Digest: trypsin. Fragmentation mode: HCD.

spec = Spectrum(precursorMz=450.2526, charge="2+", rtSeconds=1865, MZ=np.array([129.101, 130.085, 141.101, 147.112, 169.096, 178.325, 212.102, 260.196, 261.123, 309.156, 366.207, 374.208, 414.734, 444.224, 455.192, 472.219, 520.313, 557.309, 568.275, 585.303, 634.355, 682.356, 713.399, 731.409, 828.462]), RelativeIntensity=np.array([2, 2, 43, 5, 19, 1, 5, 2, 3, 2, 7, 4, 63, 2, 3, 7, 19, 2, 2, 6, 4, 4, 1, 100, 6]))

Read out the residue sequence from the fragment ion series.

Precursor (2+) at m/z 450.2526: neutral mass 898.491 Da.

The y-ion series, read from the C-terminus, with a start of 19.018 (water plus a proton):
y1 147.112: +128.094 = K
y2 260.196: +113.084 = L/I
y4 520.313: +260.117 = maybe L/I + M(+15.99), or P + Y; order not shown
y5 634.355: +114.042 = N
y6 731.409: +97.054 = P
y7 828.462: +97.053 = P
Remaining mass between the last y ion and MH+: 71.04 = A

Partial sequence: APPN<260.117>LK. L stands for leucine or isoleucine, which have the same mass.

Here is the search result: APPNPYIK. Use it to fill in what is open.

PY weighs 260.116, for the gap of 260.117.
Calculated mass 898.491 Da; observed 898.491 Da.

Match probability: 99%
Peak annotations: {"y6": 731.409, "y7²⁺": 414.734, "a2": 141.101, "b2": 169.096, "y4": 520.313, "y6²⁺": 366.207, "internal-PNPY": 472.219, "y7": 828.462, "internal-PNPYI": 585.303, "internal-PN": 212.102, "y1": 147.112, "y5": 634.355, "internal-PPNPYI": 682.356, "internal-PYI": 374.208, "internal-PY": 261.123, "y1-H2O": 129.101, "internal-PPN": 309.156, "y1-NH3": 130.085, "y2": 260.196}